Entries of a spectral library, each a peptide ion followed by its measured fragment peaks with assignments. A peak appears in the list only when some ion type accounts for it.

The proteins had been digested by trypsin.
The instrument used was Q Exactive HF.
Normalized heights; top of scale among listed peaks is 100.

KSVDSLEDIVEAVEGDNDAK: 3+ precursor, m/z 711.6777
[129.1023,100] <y1-H2O>
[130.0866,11] <y1-NH3>
[147.1132,12] <y1>
[201.1232,9] <y2-NH3>
[218.1494,19] <y2>
[300.1548,20] <internal VEA>
[374.6599,9] <y7^2>
[430.2313,14] <b4>
[437.7122,18] <b8^2>
[494.2518,13] <b9^2>
[494.7532,13] <b9^2 13C>
[543.7881,18] <b10^2>
[619.2694,82] <y6>
[630.3450,14] <b6>
[730.2983,15] <y7-H2O>
[748.3099,75] <y7>
[759.3868,14] <b7>
[847.3770,75] <y8>
[874.4153,61] <b8>
[918.4163,45] <y9>
[987.4961,87] <b9>
[1047.4550,24] <y10>
[1048.4550,26] <y10 13C>
[1086.5648,30] <b10>
P(correct): 0.99

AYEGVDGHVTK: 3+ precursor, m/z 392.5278
[129.1024,26] <y1-H2O>
[130.0863,7] <y1-NH3>
[136.0757,100] <Y immonium>
[147.1128,11] <y1>
[157.0972,5] <internal GV>
[159.0766,1] <internal EG-CO>
[167.0927,1] <internal GH-CO>
[169.0608,6] <internal EG-H2O>
[187.0714,7] <internal EG>
[187.1076,1] <internal VD-CO>
[195.0876,5] <internal GH>
[207.1127,86] <a2>
[209.1396,2] <internal HV-CO>
[215.1027,2] <internal VD>
[230.1499,2] <y2-H2O>
[235.1076,15] <b2>
[237.1344,3] <internal HV>
[242.6472,2] <y4^2>
[248.1604,18] <y2>
[265.1181,15] <internal YE-CO>
[271.1579,5] <y5^2>
[272.1239,2] <internal GVD>
[293.1130,7] <internal YE>
[294.1560,6] <internal GHV>
[310.1144,14] <internal DGH>
[319.6661,1] <y6-H2O^2>
[328.6716,11] <y6^2>
[347.2286,11] <y3>
[350.1347,3] <internal YEG>
[369.2007,2] <y7-H2O^2>
[378.2055,4] <y7^2>
[395.2033,3] <internal GHVT>
[397.7110,2] <y8-H2O^2>
[406.7166,11] <y8^2>
[409.1827,13] <internal VDGH>
[462.2323,30] <y9-H2O^2>
[466.2764,1] <y4-H2O>
[471.2376,2] <y9^2>
[484.2872,6] <y4>
[523.2979,2] <y5-H2O>
[541.3093,21] <y5>
[638.3254,5] <y6-H2O>
[656.3358,46] <y6>
[755.4038,4] <y7>
[794.4146,1] <y8-H2O>
[812.4254,15] <y8>
[923.4570,2] <y9-H2O>
[941.4689,2] <y9>
P(correct): 0.99

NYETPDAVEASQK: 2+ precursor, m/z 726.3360
[129.1023,5] <y1-H2O>
[136.0755,23] <Y immonium>
[147.1127,3] <y1>
[185.0924,2] <internal PD-CO>
[213.0868,6] <internal PD>
[250.1184,71] <a2>
[258.1450,3] <y2-NH3>
[261.0865,15] <b2-NH3>
[275.1711,3] <y2>
[278.1132,52] <b2>
[284.1247,4] <internal PDA>
[293.1134,4] <internal YE>
[362.2031,10] <y3>
[390.1294,10] <b3-NH3>
[394.1609,6] <internal YET>
[407.1559,41] <b3>
[433.2402,12] <y4>
[472.7373,17] <y9^2>
[490.1934,5] <b4-H2O>
[491.1753,3] <b4-NH3>
[508.2033,11] <b4>
[512.2368,4] <internal PDAVE>
[544.2729,4] <y5-H2O>
[562.2831,18] <y5>
[583.2716,5] <internal PDAVEA>
[661.3484,13] <y6>
[717.3272,3] <precursor-H2O^2>
[732.3882,12] <y7>
[847.4141,12] <y8>
[926.4572,7] <y9-H2O>
[944.4672,100] <y9>
[1045.5154,38] <y10>
[1156.5457,10] <y11-H2O>
[1174.5576,39] <y11>
P(correct): 0.99

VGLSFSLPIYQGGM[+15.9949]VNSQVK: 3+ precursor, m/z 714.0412
[120.0809,20] <F immonium>
[129.1022,62] <a2>
[130.0863,9] <y1-NH3>
[136.0755,87] <Y immonium>
[147.1126,16] <y1>
[246.1808,8] <y2>
[270.1810,9] <b3>
[339.2020,19] <b4-H2O>
[357.2127,14] <b4>
[374.2066,16] <internal PIY>
[374.2399,7] <y3>
[461.2723,20] <y4>
[502.2672,24] <internal PIYQ>
[504.2779,7] <b5>
[523.2578,21] <y10-H2O^2>
[573.3012,15] <b6-H2O>
[575.3132,40] <y5>
[613.7975,10] <y11^2>
[674.3793,39] <y6>
[686.3872,15] <b7-H2O>
[686.8656,9] <y13-CH4SO^2>
[704.3962,20] <b7>
[718.8641,32] <y13^2>
[719.3641,35] <y13^2 13C>
[801.4495,15] <b8>
[814.4412,17] <y8-CH4SO>
[821.4189,11] <y7>
[871.4604,53] <y9-CH4SO>
[878.4341,26] <y8>
[896.5182,9] <b9-H2O>
[914.5326,12] <b9>
[935.4593,100] <y9>
[1046.4899,19] <y10-NH3>
[1063.5181,19] <y10>
[1162.5898,9] <y11-CH4SO>
[1226.5854,23] <y11>
P(correct): 0.98